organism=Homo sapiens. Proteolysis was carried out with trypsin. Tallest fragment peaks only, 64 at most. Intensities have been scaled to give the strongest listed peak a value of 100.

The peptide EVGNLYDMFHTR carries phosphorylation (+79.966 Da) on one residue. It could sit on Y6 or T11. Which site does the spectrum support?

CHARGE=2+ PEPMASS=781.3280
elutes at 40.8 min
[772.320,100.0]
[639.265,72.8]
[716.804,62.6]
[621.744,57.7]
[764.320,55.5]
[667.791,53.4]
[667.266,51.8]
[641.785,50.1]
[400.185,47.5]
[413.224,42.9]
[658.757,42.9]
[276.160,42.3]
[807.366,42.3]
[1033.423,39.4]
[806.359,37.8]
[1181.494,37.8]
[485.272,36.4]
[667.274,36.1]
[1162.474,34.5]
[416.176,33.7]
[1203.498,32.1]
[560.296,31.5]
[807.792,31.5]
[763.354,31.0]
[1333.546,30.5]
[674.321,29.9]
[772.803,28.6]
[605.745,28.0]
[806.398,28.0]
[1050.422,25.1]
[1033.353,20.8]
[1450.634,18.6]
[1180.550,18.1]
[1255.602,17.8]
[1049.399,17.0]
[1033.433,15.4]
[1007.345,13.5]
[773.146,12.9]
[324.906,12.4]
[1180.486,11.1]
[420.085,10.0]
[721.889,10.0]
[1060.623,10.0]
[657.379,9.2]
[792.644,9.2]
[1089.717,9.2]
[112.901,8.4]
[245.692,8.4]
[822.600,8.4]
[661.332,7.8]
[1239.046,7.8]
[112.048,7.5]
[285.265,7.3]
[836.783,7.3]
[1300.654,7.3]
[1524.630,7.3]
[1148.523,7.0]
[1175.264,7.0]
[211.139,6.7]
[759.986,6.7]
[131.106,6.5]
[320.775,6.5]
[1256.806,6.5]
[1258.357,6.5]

y3 at 413.224, y4 at 560.296 and y6 at 806.359: consistent with Y6, not with T11. The modified site is Y6, giving EVGNLY[Phospho]DMFHTR.

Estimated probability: 99%
Fragment ions: 413.22 (y3); 560.30 (y4); 806.36 (y6); 1049.40 (y7); 1162.47 (y8); 1333.55 (y10); 667.27 (y10(2+)); 716.80 (y11(2+)); 400.19 (b4); 674.32 (y5-17); 658.76 (y10-17(2+)); 772.32 (precursor-18(2+)); 772.80 (precursor-17(2+)); 416.18 (MFH internal)